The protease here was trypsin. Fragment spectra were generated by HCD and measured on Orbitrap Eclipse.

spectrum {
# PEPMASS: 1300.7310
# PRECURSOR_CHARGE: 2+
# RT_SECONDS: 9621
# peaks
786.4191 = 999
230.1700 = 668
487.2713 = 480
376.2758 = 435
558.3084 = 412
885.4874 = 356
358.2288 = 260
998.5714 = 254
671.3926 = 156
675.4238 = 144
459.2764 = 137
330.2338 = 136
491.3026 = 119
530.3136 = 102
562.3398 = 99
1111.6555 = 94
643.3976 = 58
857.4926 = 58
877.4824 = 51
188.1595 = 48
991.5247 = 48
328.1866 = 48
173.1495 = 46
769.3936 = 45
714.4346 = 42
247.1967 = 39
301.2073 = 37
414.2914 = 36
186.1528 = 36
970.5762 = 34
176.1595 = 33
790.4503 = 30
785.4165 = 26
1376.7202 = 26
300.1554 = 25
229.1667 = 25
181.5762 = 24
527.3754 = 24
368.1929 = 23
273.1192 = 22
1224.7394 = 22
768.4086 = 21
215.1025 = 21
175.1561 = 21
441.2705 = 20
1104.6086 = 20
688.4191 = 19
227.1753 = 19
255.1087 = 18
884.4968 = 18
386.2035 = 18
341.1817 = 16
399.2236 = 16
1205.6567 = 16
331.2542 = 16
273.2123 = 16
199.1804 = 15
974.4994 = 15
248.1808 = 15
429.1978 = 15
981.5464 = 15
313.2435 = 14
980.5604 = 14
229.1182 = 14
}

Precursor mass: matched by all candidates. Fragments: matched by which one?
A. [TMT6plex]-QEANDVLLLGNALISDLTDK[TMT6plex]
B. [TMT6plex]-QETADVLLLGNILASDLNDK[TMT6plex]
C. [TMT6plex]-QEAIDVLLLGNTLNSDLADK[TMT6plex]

C
Matched b and y ions per candidate: 5 for A, 6 for B and 19 for C.

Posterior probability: 99%
Peak labels:
199.1804  int. LL-CO
215.1025  int. DV
227.1753  int. LL
229.1182  int. ID
230.1700  intact tag
255.1087  int. GNT-H2O
273.1192  int. GNT
300.1554  int. AID
328.1866  int. IDV
330.2338  a1
358.2288  b1
376.2758  y1
386.2035  int. LGNT
399.2236  int. AIDV
429.1978  int. EAID
441.2705  int. IDVL
459.2764  a2
487.2713  b2
491.3026  y2
530.3136  a3
558.3084  b3
562.3398  y3
643.3976  a4
671.3926  b4
675.4238  y4
768.4086  b5-H2O
769.3936  b5-NH3
786.4191  b5
790.4503  y5
857.4926  a6
877.4824  y6
885.4874  b6
970.5762  a7
974.4994  y7-NH3
980.5604  b7-H2O
981.5464  b7-NH3
991.5247  y7
998.5714  b7
1104.6086  y8
1111.6555  b8
1205.6567  y9
1224.7394  b9
1376.7202  y11